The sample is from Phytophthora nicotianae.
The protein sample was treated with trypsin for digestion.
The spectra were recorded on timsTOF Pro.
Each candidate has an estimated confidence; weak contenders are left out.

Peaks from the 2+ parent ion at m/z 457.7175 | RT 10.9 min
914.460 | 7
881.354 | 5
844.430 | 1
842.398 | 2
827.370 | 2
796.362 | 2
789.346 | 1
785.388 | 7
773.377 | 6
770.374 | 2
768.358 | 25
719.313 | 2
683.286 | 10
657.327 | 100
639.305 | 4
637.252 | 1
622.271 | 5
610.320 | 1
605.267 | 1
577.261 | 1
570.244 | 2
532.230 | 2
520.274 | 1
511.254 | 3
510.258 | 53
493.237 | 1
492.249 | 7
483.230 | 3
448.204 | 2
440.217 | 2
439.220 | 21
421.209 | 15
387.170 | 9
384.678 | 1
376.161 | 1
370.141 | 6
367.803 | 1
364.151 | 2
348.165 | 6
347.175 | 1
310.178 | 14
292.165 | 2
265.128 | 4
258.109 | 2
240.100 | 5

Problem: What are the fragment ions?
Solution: 240.10 b2-H2O+; 258.11 b2+; 292.17 y2-H2O+; 310.18 y2+; 347.18 internal QFA; 364.15 internal AEY; 384.68 y6-NH3++; 387.17 b3-H2O+; 421.21 y3-H2O+; 439.22 y3+; 492.25 y4-H2O+; 493.24 y4-NH3+; 510.26 y4+; 577.26 a5+; 605.27 b5+; 657.33 y5+; 768.36 y6-NH3+; 785.39 y6+

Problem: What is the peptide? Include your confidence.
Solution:
* EQFAEYK	0.99

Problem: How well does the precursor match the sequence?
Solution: Expected m/z 457.7164; deviation +2.5 ppm.